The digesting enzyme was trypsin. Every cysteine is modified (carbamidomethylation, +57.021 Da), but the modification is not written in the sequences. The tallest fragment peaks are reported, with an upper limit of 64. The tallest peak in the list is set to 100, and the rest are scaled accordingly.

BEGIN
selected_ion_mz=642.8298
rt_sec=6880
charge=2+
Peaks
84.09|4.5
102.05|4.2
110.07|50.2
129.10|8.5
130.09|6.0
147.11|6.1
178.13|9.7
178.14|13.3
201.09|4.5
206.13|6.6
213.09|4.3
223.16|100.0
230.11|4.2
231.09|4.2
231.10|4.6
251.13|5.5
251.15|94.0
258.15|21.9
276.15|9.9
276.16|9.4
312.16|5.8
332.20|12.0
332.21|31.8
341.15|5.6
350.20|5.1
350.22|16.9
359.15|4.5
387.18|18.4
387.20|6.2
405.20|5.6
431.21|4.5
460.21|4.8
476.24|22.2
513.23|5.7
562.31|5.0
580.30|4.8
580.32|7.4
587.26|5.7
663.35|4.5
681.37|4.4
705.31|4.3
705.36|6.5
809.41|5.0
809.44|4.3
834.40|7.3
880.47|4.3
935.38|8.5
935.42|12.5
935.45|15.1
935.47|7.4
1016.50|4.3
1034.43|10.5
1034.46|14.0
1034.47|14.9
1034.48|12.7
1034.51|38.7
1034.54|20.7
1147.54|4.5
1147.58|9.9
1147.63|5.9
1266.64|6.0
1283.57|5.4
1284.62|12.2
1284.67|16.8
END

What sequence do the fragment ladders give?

The precursor, m/z 642.8298 with charge state 2+, has neutral mass 1283.645 Da.

y series (read from the C-terminus; start 19.018, water plus a proton):
y1 147.11: +128.09 = K
y2 276.16: +129.05 = E
y3 405.20: +129.04 = E
y4 476.24: +71.04 = A
y6 705.36: +229.12 = a gap consistent with Q + T
y7 834.40: +129.04 = E
y8 935.45: +101.05 = T
y9 1034.51: +99.06 = V
y10 1147.58: +113.07 = L/I
Spacing between the final y ion and MH+: 137.07 = H

We read the b series from the N-terminus, starting from a proton (1.007):
b2 251.15: +250.14 = a gap consistent with H + L/I
b3 350.22: +99.07 = V
b5 580.32: +230.10 = a gap consistent with E + T, or M + V
b6 681.37: +101.05 = T
b8 880.47: +199.10 = a gap consistent with A + Q
MH+ - H2O - last b ion: 386.17 = a gap of unknown composition

Joining the ladders at b 681.37 and y 476.24: 128.05 = Q

The matched peptide reads HLVTETQAEEK and has a calculated mass of 1283.636 Da. The ladders do not distinguish L from I.

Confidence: very strong, 99%
Annotated peaks:
m/z 102.05: E immonium
m/z 110.07: H immonium
m/z 129.10: y1-H2O
m/z 130.09: y1-NH3
m/z 147.11: y1
m/z 201.09: int(AE)
m/z 213.09: int(TE-H2O)
m/z 223.16: a2
m/z 231.10: int(TE)
m/z 251.15: b2
m/z 258.15: y2-H2O
m/z 276.16: y2
m/z 332.21: b3-H2O
m/z 341.15: int(ETQ-H2O)
m/z 350.22: b3
m/z 359.15: int(ETQ)
m/z 405.20: y3
m/z 431.21: int(VTET)
m/z 460.21: int(TETQ)
m/z 476.24: y4
m/z 562.31: b5-H2O
m/z 580.32: b5
m/z 663.35: b6-H2O
m/z 681.37: b6
m/z 705.36: y6
m/z 834.40: y7
m/z 880.47: b8
m/z 935.45: y8
m/z 1016.50: y9-H2O
m/z 1034.51: y9
m/z 1147.58: y10
m/z 1284.67: parent